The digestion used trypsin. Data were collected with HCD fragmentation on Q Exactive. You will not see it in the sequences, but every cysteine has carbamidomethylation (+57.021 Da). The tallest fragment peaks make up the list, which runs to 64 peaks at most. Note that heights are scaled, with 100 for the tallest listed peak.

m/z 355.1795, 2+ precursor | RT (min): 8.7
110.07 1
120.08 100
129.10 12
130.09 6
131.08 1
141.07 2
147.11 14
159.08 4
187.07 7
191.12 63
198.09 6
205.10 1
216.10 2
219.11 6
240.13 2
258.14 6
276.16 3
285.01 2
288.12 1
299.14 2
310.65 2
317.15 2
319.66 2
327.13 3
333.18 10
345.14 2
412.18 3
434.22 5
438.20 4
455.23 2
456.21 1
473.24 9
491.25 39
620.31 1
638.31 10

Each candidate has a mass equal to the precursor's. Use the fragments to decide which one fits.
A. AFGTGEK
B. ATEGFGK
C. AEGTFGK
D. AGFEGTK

Pick A, AFGTGEK. Matched b and y ion counts: 8 for A, 3 for B, 3 for C and 4 for D.

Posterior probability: 99%
Ions assigned: 147.11 y1 | 276.16 y2 | 333.18 y3 | 434.22 y4 | 491.25 y5 | 638.31 y6 | 319.66 y6^2+ | 219.11 b2 | 129.10 y1-H2O | 130.09 y1-NH3 | 258.14 y2-H2O | 473.24 y5-H2O | 620.31 y6-H2O | 310.65 y6-H2O^2+ | 191.12 a2 | 131.08 int GT-CO | 141.07 int GT-H2O | 159.08 int GT | 187.07 int GE | 198.09 int GTG-H2O | 205.10 int FG | 216.10 int GTG | 288.12 int TGE | 345.14 int GTGE | 120.08 imm. F